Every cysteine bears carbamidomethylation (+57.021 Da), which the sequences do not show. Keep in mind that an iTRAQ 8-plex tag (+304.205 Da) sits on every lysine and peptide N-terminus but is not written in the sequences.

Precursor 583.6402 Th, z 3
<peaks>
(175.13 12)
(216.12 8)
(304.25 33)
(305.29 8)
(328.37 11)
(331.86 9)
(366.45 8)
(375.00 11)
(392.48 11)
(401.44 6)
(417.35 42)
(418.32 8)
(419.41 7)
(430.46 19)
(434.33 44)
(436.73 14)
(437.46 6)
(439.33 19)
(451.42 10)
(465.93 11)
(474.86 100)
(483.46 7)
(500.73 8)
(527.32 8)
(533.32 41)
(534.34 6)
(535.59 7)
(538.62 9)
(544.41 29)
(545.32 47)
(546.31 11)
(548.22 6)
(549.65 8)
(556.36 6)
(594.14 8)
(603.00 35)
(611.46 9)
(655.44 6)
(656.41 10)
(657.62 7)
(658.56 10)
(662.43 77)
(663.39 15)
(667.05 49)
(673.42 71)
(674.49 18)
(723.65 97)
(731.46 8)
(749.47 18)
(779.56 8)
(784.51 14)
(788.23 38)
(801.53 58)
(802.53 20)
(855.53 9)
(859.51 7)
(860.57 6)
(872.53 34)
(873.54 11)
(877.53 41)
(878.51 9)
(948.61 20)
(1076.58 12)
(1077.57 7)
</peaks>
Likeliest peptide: EVESQAQQQLER
Probability correct: 99%
Chemical formula: C65[13C]7H121N22[15N]O27
Calculated mass: 1747.9007 Da
Intensity explained: 86%
Bond coverage: 11 of 11
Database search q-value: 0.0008
Protein match: Voltage-dependent L-type calcium channel subunit beta-3 (Cacnb3, P54287)
Observed mass: 1747.899 Da
Residues whose order the peaks leave open: none
Peaks accounted for: 175.13 (y1), 304.25 (y2), 417.35 (y3), 545.32 (y4), 673.42 (y5), 801.53 (y6), 401.44 (y6++), 872.53 (y7), 436.73 (y7++), 500.73 (y8++), 544.41 (y9++), 658.56 (y11++), 434.33 (b1), 533.32 (b2), 662.43 (b3), 331.86 (b3++), 749.47 (b4), 877.53 (b5), 948.61 (b6), 474.86 (b6++), 1076.58 (b7), 603.00 (b8++), 667.05 (b9++), 723.65 (b10++), 788.23 (b11++), 527.32 (y4-H2O), 655.44 (y5-H2O), 656.41 (y5-NH3), 784.51 (y6-NH3), 392.48 (y6-H2O++), 855.53 (y7-NH3), 731.46 (b4-H2O), 859.51 (b5-H2O), 465.93 (b6-H2O++), 418.32 (y3 M+1), 534.34 (b2 M+1), 546.31 (y4 M+1), 663.39 (b3 M+1), 674.49 (y5 M+1), 802.53 (y6 M+1), 873.54 (y7 M+1), 878.51 (b5 M+1), 1077.57 (b7 M+1)

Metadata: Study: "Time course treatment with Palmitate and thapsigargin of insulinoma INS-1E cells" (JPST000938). Sample origin: Rattus rattus. Conditions of this sample: material: INS-1E insulinoma cells; strain: INS-1E. The enzyme used for digestion was trypsin. Acquisition: CID on LTQ Orbitrap Velos. Fragment m/z values are accurate only to about 0.5.